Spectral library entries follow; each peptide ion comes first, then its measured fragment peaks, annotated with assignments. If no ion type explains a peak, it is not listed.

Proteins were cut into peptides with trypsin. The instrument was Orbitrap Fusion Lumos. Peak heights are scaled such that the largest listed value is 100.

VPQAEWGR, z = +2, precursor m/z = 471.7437
peak 101.071 I=3 "imm. Q"
peak 158.092 I=2 "y1-NH3"
peak 159.091 I=2 "imm. W"
peak 169.133 I=8 "a2"
peak 175.119 I=4 "y1"
peak 197.128 I=5 "b2"
peak 198.123 I=6 "internal-PQ-CO"
peak 226.118 I=21 "internal-PQ"
peak 232.140 I=5 "y2"
peak 297.155 I=4 "internal-PQA"
peak 325.187 I=1 "b3"
peak 396.222 I=1 "b4"
peak 401.193 I=2 "y3-NH3"
peak 418.219 I=15 "y3"
peak 426.199 I=2 "internal-PQAE"
peak 529.253 I=2 "y4-H2O"
peak 547.261 I=13 "y4"
peak 618.298 I=68 "y5"
peak 728.344 I=20 "y6-H2O"
peak 729.333 I=18 "y6-NH3"
peak 746.356 I=54 "y6"
peak 826.383 I=23 "y7-NH3"
peak 843.408 I=100 "y7"
Conf.: high

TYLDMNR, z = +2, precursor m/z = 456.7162
peak 136.076 I=27 "imm. Y"
peak 158.092 I=2 "y1-NH3"
peak 175.119 I=12 "y1"
peak 229.116 I=3 "internal-LD"
peak 237.123 I=100 "a2"
peak 265.118 I=11 "b2"
peak 272.135 I=6 "y2-NH3"
peak 289.162 I=2 "y2"
peak 403.173 I=4 "y3-NH3"
peak 420.202 I=39 "y3"
peak 518.203 I=3 "y4-NH3"
peak 535.229 I=34 "y4"
peak 631.284 I=4 "y5-NH3"
peak 648.312 I=80 "y5"
peak 811.374 I=9 "y6"
Conf.: high

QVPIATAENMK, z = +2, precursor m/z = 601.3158
peak 101.071 I=1 "a1"
peak 129.102 I=2 "y1-H2O"
peak 147.112 I=2 "y1"
peak 183.149 I=30 "internal-PI-CO"
peak 200.139 I=54 "a2"
peak 210.124 I=12 "b2-H2O"
peak 211.109 I=3 "b2-NH3"
peak 211.144 I=11 "internal-PI"
peak 228.134 I=14 "b2"
peak 278.153 I=2 "y2"
peak 282.181 I=7 "internal-PIA"
peak 308.160 I=3 "b3-NH3"
peak 315.130 I=1 "internal-AEN"
peak 373.171 I=1 "internal-ATAE"
peak 375.171 I=2 "y3-NH3"
peak 383.228 I=3 "internal-PIAT"
peak 392.196 I=7 "y3"
peak 416.178 I=1 "internal-TAEN"
peak 421.243 I=1 "b4-NH3"
peak 454.265 I=2 "internal-PIATA"
peak 503.227 I=1 "y4-H2O"
peak 521.239 I=7 "y4"
peak 583.308 I=5 "internal-PIATAE"
peak 592.273 I=11 "y5"
peak 693.322 I=19 "y6"
peak 746.351 I=2 "y7-H2O"
peak 747.340 I=2 "y7-NH3"
peak 764.359 I=55 "y7"
peak 859.429 I=1 "y8-H2O"
peak 877.443 I=15 "y8"
peak 956.487 I=6 "y9-H2O"
peak 957.473 I=5 "y9-NH3"
peak 974.496 I=100 "y9"
Conf.: high

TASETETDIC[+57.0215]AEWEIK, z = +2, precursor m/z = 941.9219
peak 129.102 I=12 "y1-H2O"
peak 130.086 I=17 "y1-NH3"
peak 145.097 I=88 "a2"
peak 147.113 I=31 "y1"
peak 159.091 I=12 "imm. W"
peak 173.092 I=82 "b2"
peak 189.086 I=22 "internal-SE-CO"
peak 199.071 I=17 "internal-SE-H2O"
peak 203.102 I=15 "internal-ET-CO"
peak 213.087 I=22 "internal-ET-H2O"
peak 217.081 I=47 "internal-SE"
peak 231.097 I=28 "internal-ET"
peak 242.113 I=33 "b3-H2O"
peak 260.124 I=24 "b3"
peak 260.196 I=41 "y2"
peak 300.119 I=44 "internal-SET-H2O"
peak 314.135 I=11 "internal-TET-H2O"
peak 316.127 I=28 "internal-EW"
peak 318.129 I=31 "internal-SET"
peak 332.145 I=8 "internal-TET"
peak 361.117 I=39 "internal-C[+57.0215]AE"
peak 371.156 I=31 "b4-H2O"
peak 371.228 I=25 "y3-H2O"
peak 387.168 I=8 "internal-AEW"
peak 389.166 I=11 "b4"
peak 389.240 I=16 "y3"
peak 447.169 I=19 "internal-SETE"
peak 472.203 I=17 "b5-H2O"
peak 490.212 I=9 "b5"
peak 516.211 I=10 "internal-AEWE"
peak 547.196 I=9 "internal-C[+57.0215]AEW"
peak 575.318 I=75 "y4"
peak 704.361 I=30 "y5"
peak 775.401 I=42 "y6"
peak 935.425 I=100 "y7"
peak 1048.507 I=52 "y8"
peak 1163.540 I=56 "y9"
peak 1264.585 I=79 "y10"
peak 1393.625 I=38 "y11"
peak 1494.678 I=37 "y12"
peak 1605.702 I=10 "y13-H2O"
Conf.: high

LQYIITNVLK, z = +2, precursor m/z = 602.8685
peak 129.102 I=4 "y1-H2O"
peak 130.086 I=2 "y1-NH3"
peak 136.076 I=5 "imm. Y"
peak 147.113 I=7 "y1"
peak 186.124 I=2 "internal-NV-CO"
peak 197.128 I=3 "internal-IT-H2O"
peak 214.120 I=2 "internal-NV"
peak 214.155 I=4 "a2"
peak 215.139 I=2 "internal-IT"
peak 216.097 I=5 "internal-TN"
peak 225.123 I=22 "b2-NH3"
peak 242.149 I=66 "b2"
peak 249.159 I=8 "internal-YI-CO"
peak 260.196 I=11 "y2"
peak 264.133 I=4 "internal-QY-CO"
peak 277.154 I=10 "internal-YI"
peak 292.128 I=2 "internal-QY"
peak 311.171 I=3 "internal-ITN-H2O"
peak 315.165 I=12 "internal-TNV"
peak 329.181 I=8 "internal-ITN"
peak 359.265 I=6 "y3"
peak 388.185 I=4 "b3-NH3"
peak 390.238 I=3 "internal-YII"
peak 405.212 I=19 "b3"
peak 428.249 I=14 "internal-ITNV"
peak 442.267 I=2 "internal-IITN"
peak 456.282 I=2 "y4-NH3"
peak 473.309 I=9 "y4"
peak 491.284 I=2 "internal-YIIT"
peak 501.271 I=2 "b4-NH3"
peak 518.300 I=3 "b4"
peak 557.331 I=3 "y5-NH3"
peak 574.358 I=31 "y5"
peak 687.443 I=44 "y6"
peak 800.523 I=33 "y7"
peak 946.561 I=3 "y8-NH3"
peak 963.584 I=100 "y8"
peak 1073.635 I=18 "y9-H2O"
peak 1074.619 I=14 "y9-NH3"
Conf.: high

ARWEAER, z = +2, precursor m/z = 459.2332
peak 102.054 I=1 "imm. E"
peak 112.086 I=2 "imm. R-NH3"
peak 158.091 I=3 "y1-NH3"
peak 159.091 I=2 "imm. W"
peak 175.119 I=14 "y1"
peak 211.119 I=7 "b2-NH3"
peak 228.145 I=3 "b2"
peak 287.133 I=1 "y2-NH3"
peak 337.149 I=1 "y5-NH3(2+)"
peak 345.665 I=1 "y5(2+)"
peak 358.171 I=1 "y3-NH3"
peak 375.198 I=5 "y3"
peak 450.722 I=2 "parent-NH3(2+)"
peak 504.239 I=3 "y4"
peak 543.264 I=4 "b4"
peak 614.303 I=7 "b5"
peak 690.319 I=15 "y5"
peak 715.350 I=6 "a6"
peak 743.343 I=9 "b6"
peak 829.389 I=7 "y6-NH3"
peak 917.456 I=100 "parent"
Conf.: high